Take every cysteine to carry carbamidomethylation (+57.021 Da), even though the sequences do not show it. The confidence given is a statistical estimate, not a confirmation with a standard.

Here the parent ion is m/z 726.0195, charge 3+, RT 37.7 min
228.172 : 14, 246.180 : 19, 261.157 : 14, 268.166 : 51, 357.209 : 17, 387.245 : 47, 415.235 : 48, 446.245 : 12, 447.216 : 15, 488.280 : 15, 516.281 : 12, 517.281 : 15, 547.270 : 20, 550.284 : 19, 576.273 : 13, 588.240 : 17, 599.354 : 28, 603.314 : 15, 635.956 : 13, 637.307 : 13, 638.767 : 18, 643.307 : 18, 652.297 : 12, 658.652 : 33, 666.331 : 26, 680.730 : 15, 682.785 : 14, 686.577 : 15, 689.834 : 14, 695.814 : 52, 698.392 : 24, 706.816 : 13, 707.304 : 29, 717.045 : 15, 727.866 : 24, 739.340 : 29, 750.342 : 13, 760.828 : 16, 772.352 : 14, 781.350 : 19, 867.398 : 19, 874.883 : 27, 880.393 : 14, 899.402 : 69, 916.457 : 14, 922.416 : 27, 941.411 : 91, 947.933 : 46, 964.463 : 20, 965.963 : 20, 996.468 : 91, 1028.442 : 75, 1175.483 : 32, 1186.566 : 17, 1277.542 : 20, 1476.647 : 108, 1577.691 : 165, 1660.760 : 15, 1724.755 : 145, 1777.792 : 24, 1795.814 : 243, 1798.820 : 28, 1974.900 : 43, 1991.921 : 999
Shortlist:
- ALPVAFTSLTM[Oxidation]SPHCGDEVK	0.99
Modified residues: oxidation on M11 | Elemental formula: C94H150N24O31S2 | Theoretical neutral mass: 2175.0340 Da | Precursor error: +1.2 ppm | Cleavages seen: 13 of 19 | Protein match: Phosphomannomutase/phosphoglucomutase (CCNA_02347, A0A0H3CAF5) | Position in protein: 387-406
Explained peaks: 246.18 = y2, 547.27 = y5, 707.30 = y6, 941.41 = y8, 1028.44 = y9, 1175.48 = y10, 588.24 = y10²⁺, 638.77 = y11²⁺, 1476.65 = y13, 1577.69 = y14, 1724.76 = y15, 1795.81 = y16, 947.93 = y17²⁺, 1991.92 = y18, 996.47 = y18²⁺, 599.35 = b6, 228.17 = y2-H2O, 357.21 = y3-H2O, 1660.76 = y15-CH4SO, 1777.79 = y16-H2O, 1974.90 = y18-NH3, 964.46 = y18-CH4SO²⁺, 268.17 = internal PVA, 415.24 = internal PVAF, 516.28 = internal PVAFT, 603.31 = internal PVAFTS

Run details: The sample derives from Caulobacter vibrioides NA1000. Conditions of this sample: strain: NA1000; material: whole cells. Digest: trypsin. These spectra were measured on timsTOF Pro.